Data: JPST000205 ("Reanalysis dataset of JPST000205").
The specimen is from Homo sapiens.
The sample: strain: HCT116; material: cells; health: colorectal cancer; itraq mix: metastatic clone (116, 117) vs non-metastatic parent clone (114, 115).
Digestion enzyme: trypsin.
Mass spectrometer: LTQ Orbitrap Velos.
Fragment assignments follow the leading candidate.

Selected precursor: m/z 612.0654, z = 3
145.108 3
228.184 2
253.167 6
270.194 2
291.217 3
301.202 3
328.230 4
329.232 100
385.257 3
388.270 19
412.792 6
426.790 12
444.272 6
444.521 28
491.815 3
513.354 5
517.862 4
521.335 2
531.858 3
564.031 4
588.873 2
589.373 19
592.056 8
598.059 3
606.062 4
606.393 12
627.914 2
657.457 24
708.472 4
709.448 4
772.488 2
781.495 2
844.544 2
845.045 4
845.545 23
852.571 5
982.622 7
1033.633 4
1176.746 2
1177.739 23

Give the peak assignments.
291.217 is y1 +K[iTRAQ4plex]; 388.270 is y2 +P; 657.457 is y4 +LR; 329.232 is y4^2; 772.488 is y5 +D; 982.622 is y7 +PL; 491.815 is y7^2; 627.914 is y8^2 +K[iTRAQ4plex]; 709.448 is y9^2 +Y; 852.571 is b3 +[iTRAQ4plex]-K[iTRAQ4plex]YK[iTRAQ4plex]; 426.790 is b3^2; 531.858 is b5^2 +PL; 1177.739 is b6 +D; 589.373 is b6^2; 606.062 is precursor-H2O^3; 606.393 is precursor-NH3^3; 270.194 is internal LR; 145.108 is whole tag

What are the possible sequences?
- [iTRAQ4plex]-K[iTRAQ4plex]YK[iTRAQ4plex]PLDLRPK[iTRAQ4plex]	0.99

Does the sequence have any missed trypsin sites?
Yes, 1; the enzyme did not cut after K1.